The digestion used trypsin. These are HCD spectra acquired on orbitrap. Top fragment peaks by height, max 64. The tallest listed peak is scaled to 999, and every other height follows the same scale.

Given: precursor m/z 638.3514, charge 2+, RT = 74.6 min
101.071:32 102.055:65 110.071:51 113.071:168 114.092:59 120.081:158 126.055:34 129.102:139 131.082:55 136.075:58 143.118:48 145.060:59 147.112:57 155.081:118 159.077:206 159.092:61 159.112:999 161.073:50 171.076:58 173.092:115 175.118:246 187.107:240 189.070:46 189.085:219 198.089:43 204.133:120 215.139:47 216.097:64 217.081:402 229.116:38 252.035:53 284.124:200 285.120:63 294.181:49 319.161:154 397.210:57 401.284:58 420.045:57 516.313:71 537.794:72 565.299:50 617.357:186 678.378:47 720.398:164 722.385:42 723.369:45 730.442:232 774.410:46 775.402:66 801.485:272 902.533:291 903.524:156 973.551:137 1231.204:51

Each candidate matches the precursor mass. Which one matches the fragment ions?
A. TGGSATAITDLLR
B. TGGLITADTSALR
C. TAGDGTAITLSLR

TGGSATAITDLLR, candidate A. Number of matched b and y ions: 10 for A, 3 for B and 2 for C.

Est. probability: 99%
Annotation:
902.533  y8
801.485  y7
175.118  y1
730.442  y6
159.077  b2
617.357  y5
973.551  y9
516.313  y4
216.097  b3
285.120  b4-H2O
401.284  y3
131.082  a2
198.089  b3-H2O